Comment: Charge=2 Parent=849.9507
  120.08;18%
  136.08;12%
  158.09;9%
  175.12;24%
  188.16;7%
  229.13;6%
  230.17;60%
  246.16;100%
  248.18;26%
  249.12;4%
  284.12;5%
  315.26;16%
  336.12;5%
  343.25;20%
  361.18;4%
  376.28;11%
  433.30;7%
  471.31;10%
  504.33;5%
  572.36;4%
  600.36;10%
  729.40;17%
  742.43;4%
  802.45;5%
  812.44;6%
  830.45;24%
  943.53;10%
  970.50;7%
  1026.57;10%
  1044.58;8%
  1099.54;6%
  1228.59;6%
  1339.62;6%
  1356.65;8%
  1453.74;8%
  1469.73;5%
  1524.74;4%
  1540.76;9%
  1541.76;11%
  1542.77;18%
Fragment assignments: 120.08 [imm F] | 158.09 [y1-NH3] | 175.12 [y1] | 229.13 [y2-NH3] | 230.17 [cleaved tag] | 246.16 [y2] | 249.12 [internal-TF] | 315.26 [a1] | 343.25 [b1] | 361.18 [y3] | 471.31 [b2] | 572.36 [a3] | 600.36 [b3] | 729.40 [b4] | 802.45 [a5] | 812.44 [b5-H2O] | 830.45 [b5] | 943.53 [b6] | 970.50 [y8] | 1026.57 [b7-H2O] | 1044.58 [b7] | 1099.54 [y9] | 1228.59 [y10] | 1339.62 [y11-NH3] | 1356.65 [y11] | 1453.74 [b10]
Possible sequences:
  [TMT6plex]-LQEETITFFDAR, 0.99
Chemical formula: C74[13C]4H120N17[15N]O24; Calculated mass: 1697.8827 Da; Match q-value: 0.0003; Source protein: Protein AHNAK2 (AHNAK2, Q8IVF2); Organism: Homo sapiens; Observed mass: 1697.887 Da; Residues whose order the peaks leave open: none

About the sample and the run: Derived from Homo sapiens. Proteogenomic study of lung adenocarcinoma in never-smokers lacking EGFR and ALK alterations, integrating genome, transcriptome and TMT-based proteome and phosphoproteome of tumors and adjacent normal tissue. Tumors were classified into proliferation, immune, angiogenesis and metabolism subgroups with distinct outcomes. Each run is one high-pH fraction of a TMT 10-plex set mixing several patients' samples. Experimental condition: material: lung tissue; clinical group: never-smoker lung adenocarcinoma without EGFR or ALK alteration; extract: tryptic peptides, high-pH reversed-phase fraction, global proteome; fraction: 12. The digesting enzyme was trypsin. Acquisition details: instrument Q Exactive, fragmentation HCD.